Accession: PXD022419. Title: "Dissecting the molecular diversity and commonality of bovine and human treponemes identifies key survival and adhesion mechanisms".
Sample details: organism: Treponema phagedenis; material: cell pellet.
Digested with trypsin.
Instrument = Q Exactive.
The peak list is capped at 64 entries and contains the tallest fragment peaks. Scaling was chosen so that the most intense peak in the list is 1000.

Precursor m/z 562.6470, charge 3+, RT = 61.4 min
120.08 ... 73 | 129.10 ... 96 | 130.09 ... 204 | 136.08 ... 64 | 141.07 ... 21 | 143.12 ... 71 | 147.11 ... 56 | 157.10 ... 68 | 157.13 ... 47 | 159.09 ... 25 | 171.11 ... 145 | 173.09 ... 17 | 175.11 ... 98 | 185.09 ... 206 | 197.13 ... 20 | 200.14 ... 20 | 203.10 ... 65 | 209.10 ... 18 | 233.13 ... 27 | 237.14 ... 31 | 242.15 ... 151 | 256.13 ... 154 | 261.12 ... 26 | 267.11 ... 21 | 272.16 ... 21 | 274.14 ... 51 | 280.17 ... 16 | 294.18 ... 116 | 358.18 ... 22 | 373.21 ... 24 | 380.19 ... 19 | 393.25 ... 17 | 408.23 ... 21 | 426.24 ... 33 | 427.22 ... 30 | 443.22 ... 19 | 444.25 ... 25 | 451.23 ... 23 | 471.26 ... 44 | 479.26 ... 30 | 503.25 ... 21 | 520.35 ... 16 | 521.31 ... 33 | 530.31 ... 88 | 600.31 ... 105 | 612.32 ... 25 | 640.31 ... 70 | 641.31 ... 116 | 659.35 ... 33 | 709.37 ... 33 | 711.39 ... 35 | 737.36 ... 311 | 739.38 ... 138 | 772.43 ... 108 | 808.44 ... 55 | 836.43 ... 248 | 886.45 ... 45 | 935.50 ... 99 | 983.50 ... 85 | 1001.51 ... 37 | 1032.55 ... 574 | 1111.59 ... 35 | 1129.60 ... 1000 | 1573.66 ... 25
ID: TTAVAIPPYLEHVFK
Confidence: 0.99
Modified residues: none; Formula: C81H124N18O21; Theoretical neutral mass: 1684.9188 Da; Mass error: +0.2 ppm; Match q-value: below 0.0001; Source protein: ABC transporter, solute-binding protein (FUT82_12855, A0A0B7H1U7); Residues: 353-367; Precursor neutral mass: 1684.919 Da; Residues the ladder does not order: none
Annotation: 147.11 y1; 294.18 y2; 393.25 y3; 197.13 y3++; 530.31 y4; 659.35 y5; 772.43 y6; 935.50 y7; 1032.55 y8; 1129.60 y9; 203.10 b2; 274.14 b3; 373.21 b4; 444.25 b5; 129.10 y1-H2O; 130.09 y1-NH3; 1111.59 y9-H2O; 185.09 b2-H2O; 256.13 b3-H2O; 426.24 b5-H2O; 175.11 a2; 143.12 int AV-CO; 171.11 int AV; 173.09 int TA; 233.13 int PY-CO; 237.14 int HV; 242.15 int AVA; 261.12 int PY; 267.11 int EH; 272.16 int TAV; 358.18 int PPY; 380.19 int LEH; 471.26 int IPPY; 479.26 int LEHV; 503.25 int PYLE; 600.31 int PPYLE; 640.31 int PYLEH; 737.36 int PPYLEH; 739.38 int PYLEHV; 120.08 F immonium; 136.08 Y immonium